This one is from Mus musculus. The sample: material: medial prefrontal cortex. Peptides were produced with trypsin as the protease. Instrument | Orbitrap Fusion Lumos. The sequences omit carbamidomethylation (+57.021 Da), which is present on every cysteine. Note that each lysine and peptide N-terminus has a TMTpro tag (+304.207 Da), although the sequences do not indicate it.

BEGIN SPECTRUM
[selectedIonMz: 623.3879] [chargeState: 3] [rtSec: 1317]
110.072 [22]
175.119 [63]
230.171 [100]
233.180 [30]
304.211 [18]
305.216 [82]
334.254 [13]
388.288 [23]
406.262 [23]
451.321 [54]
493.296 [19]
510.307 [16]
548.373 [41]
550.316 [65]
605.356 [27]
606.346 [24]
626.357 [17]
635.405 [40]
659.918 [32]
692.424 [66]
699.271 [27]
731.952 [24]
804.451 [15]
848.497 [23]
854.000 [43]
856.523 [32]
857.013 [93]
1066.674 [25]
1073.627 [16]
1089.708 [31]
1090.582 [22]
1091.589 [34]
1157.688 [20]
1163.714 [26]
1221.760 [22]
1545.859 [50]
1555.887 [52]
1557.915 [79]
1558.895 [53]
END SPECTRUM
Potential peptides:
* TSGPPKGPSK | very high
Elemental formula: C65[13C]21H145N15[15N]6O23; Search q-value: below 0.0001; Protein match: Cysteine-rich protein 2 (Crip2, Q9DCT8); Position in protein: 103-112; Species: Mus musculus; Measured neutral mass: 1867.142 Da
Fragment ions: 305.216 -> intact tag | 406.262 -> b1 | 451.321 -> y1 | 493.296 -> b2 | 550.316 -> b3 | 635.405 -> y3 | 659.918 -> y7++ | 692.424 -> y4 | 731.952 -> y9++ | 1221.760 -> y6